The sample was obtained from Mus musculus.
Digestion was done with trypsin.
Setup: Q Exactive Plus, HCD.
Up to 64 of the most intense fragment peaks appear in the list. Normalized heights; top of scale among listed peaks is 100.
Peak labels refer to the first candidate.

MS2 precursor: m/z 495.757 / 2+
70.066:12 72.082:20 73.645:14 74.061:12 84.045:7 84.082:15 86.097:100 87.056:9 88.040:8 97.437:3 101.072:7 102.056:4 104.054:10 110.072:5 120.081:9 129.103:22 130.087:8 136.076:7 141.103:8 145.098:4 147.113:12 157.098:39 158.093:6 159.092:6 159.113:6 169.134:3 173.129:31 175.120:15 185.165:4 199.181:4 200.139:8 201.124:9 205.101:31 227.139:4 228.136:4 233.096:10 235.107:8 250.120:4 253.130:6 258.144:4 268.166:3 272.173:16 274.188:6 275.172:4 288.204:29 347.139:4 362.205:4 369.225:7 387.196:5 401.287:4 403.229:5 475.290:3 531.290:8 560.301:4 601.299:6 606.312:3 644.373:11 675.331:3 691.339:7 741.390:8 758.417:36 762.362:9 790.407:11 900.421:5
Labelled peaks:
- y1, 175.120
- y2, 288.204
- y3, 403.229
- y4, 531.290
- y5, 644.373
- y6, 758.417
- b2, 233.096
- b3, 347.139
- y1-NH3, 158.093
- y6-NH3, 741.390
- a1, 74.061
- a2, 205.101
- int. NL-CO, 200.139
- int. NL, 228.136
- imm Q-NH3, 84.045
- imm L/I, 86.097
- imm N, 87.056
- imm D, 88.040
- imm Q, 101.072
- imm M, 104.054
Match: TMNLQDIR (confident, 99%)
PTMs: none
Monoisotopic mass: 989.4964 Da
Bonds covered: 6 of 7
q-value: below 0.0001
Protein: Inactive serine/threonine-protein kinase TEX14 (Tex14, Q7M6U3)
Protein positions: 494-501
Organism: Mus musculus
Residues whose order the peaks leave open: T1-M2